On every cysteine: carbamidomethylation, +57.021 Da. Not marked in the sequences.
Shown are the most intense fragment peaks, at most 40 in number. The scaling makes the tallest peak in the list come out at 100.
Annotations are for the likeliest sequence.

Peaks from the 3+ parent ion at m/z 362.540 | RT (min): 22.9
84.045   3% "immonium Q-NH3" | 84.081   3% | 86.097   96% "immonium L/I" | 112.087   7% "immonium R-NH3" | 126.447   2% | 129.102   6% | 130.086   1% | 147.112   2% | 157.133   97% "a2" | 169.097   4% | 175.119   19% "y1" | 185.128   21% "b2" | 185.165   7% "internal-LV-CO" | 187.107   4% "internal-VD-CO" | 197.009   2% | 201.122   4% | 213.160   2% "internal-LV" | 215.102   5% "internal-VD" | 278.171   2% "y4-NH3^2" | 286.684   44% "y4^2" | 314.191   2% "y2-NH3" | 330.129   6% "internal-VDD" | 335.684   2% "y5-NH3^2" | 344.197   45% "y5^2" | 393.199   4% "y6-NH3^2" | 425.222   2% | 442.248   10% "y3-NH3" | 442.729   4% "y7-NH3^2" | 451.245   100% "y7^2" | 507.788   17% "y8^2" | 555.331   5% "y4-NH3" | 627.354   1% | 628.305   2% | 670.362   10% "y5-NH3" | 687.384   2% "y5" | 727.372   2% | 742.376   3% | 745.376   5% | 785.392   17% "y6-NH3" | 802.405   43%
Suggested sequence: ALVDDLQRR
Certainty: almost certain
Modified residues: none
Formula: C45H80N16O15
Intensity explained: 86%
Bond coverage: 5 of 8
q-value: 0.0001
Protein: Kinesin-like protein (SMACR_04781, A0A8S9A8R2)
Position in protein: 705-713
Organism: Sordaria macrospora
Measured neutral mass: 1084.598 Da
Residues the ladder does not order: V3-D4, L6-R8

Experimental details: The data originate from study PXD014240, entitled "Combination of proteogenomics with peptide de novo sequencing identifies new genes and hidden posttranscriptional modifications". The sample was sourced from Sordaria macrospora. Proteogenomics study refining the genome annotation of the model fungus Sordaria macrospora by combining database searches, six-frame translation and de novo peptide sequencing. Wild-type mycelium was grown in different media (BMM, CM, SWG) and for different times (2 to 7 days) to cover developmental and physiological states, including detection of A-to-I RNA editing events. The sample: strain: R19027 (wild type); genotype: wild type; genome: PRJNA391581; material: mycelium; time: 7 days; medium: BMM liquid medium; method: trypsin digestion, pH 8. Digested with trypsin.